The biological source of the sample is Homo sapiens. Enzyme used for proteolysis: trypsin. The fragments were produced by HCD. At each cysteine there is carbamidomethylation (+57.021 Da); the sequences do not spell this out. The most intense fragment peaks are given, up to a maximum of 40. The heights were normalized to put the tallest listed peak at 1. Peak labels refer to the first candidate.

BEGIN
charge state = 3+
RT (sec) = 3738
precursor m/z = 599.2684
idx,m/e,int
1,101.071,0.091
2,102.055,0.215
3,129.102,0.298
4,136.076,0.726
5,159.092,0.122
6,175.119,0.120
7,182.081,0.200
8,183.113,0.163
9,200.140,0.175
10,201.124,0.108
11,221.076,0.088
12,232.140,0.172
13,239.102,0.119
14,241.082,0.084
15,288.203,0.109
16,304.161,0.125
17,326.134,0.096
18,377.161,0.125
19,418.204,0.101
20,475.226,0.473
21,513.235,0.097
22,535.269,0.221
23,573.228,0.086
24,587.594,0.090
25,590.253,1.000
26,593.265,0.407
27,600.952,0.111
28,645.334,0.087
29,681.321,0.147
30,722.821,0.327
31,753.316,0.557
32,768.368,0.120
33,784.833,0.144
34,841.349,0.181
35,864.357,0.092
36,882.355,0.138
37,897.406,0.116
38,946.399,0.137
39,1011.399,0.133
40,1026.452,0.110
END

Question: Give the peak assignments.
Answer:
ion	m/z
y6	590.253
immonium Y	136.076
y7	753.316
y5	475.226
p-H2O+++	593.265
immonium E	102.055
a2	200.140
y2	232.140
y13++	784.833
y8	882.355
y9	1011.399
y7++	377.161
immonium W	159.092
b6-NH3	768.368
y1	175.119
b7-NH3	897.406
b8-NH3	1026.452
y4	418.204
b8-H2O++	513.235
b3-NH3	326.134
a1	101.071
y6-NH3	573.228

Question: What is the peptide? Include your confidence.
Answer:
#1 QVDKWQEEYN[+0.9840]GGEGR [0.99]

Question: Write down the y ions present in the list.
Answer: y1, y2, y4, y5, y6, y7, y8, y9 and y13.

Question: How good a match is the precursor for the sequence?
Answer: Error +1.4 ppm vs. calculated m/z 599.2676.

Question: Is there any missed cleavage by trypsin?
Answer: 1 altogether: after K4.